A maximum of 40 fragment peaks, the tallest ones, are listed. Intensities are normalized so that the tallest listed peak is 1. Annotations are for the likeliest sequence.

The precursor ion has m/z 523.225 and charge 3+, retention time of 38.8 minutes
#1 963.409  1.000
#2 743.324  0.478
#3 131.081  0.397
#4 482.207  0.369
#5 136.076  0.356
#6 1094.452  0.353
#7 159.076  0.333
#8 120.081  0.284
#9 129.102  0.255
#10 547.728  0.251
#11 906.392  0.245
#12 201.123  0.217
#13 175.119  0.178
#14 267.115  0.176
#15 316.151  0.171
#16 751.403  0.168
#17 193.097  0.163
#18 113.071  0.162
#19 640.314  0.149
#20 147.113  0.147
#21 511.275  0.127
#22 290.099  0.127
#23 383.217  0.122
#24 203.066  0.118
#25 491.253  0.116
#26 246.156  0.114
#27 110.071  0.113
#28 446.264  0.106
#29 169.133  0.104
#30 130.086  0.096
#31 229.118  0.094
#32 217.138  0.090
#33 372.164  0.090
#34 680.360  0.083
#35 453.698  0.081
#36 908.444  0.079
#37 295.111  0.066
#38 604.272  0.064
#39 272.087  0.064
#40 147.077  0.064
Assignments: 175.119 (y1 +R), 246.156 (y2 +A), 383.217 (y3 +H), 511.275 (y4 +Q), 640.314 (y5 +E), 743.324 (y6 +C), 372.164 (y6^2), 906.392 (y7 +Y), 453.698 (y7^2), 963.409 (y8 +G), 482.207 (y8^2), 1094.452 (y9 +M), 547.728 (y9^2), 604.272 (y10^2 +L), 159.076 (b2 +AS), 131.081 (a2), 201.123 (int(DL-CO)), 203.066 (int(SD)), 229.118 (int(DL)), 272.087 (int(SSD-H2O)), 290.099 (int(SSD)), 316.151 (int(SDL)), 110.071 (imm(H)), 136.076 (imm(Y))
Sequence: ASSDLMGYCEQHAR
Assignment confidence: 99%
PTMs: none | Theoretical neutral mass: 1566.6555 Da | Bond coverage: 11 of 13 | From protein: Guanine nucleotide-binding protein G(I)/G(S)/G(O) subunit gamma-7 (Gng7, Q61016) | Protein positions: 31-44 | Organism: Mus musculus | Neutral mass: 1566.653 Da | Order taken from the database: A1-S2, S3-D4

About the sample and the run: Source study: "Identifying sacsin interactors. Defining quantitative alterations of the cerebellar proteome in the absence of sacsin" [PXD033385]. The study covers Homo sapiens and Mus musculus. The sample: strain: C57BL/6; material: cerebellum; genotype: Sacs knockout; extract: whole tissue lysate (8 M urea); method: Orbitrap Exploris 480. Protein digestion was performed with trypsin. Fragmentation technique: HCD.